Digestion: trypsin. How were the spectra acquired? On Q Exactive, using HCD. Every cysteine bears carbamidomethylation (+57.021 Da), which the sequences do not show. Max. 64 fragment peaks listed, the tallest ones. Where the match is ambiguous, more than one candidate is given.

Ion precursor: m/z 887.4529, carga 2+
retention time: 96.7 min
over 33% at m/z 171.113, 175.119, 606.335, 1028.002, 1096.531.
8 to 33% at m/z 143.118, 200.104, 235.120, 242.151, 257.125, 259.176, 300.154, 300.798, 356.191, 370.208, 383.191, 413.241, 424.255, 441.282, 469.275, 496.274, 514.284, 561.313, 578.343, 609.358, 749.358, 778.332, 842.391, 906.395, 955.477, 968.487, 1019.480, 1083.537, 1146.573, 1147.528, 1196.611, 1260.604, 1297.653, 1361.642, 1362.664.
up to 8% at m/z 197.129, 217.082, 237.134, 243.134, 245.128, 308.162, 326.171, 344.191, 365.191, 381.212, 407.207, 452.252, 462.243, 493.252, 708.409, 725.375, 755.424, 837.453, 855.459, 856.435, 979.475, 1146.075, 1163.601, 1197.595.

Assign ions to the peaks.
| m/z | ion |
|---|---|
| 175.119 | y1 |
| 171.113 | b2 |
| 370.208 | internal QIQ |
| 300.154 | b3 |
| 906.395 | y7 |
| 1019.480 | y8 |
| 143.118 | a2 |
| 1147.528 | y9 |
| 1083.537 | y9-CH4SO |
| 955.477 | y8-CH4SO |
| 842.391 | y7-CH4SO |
| 778.332 | y6 |
| 1196.611 | y10-CH4SO |
| 1260.604 | y10 |
| 496.274 | b5-H2O |
| 609.358 | b6-H2O |
| 514.284 | b5 |
| 413.241 | b4 |
| 1361.642 | y11 |
| 755.424 | b7 |
| 407.207 | y3 |

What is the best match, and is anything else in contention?
* GIELTLQIQSHM[Oxidation]TMR, fairly confident

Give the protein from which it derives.
Serine hydroxymethyltransferase (Shmt1, Q6TXG7), residues 625 to 639.

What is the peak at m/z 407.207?
m/z 407.207 is due to y3, that is, the last 3 residues (TMR), charge 1+.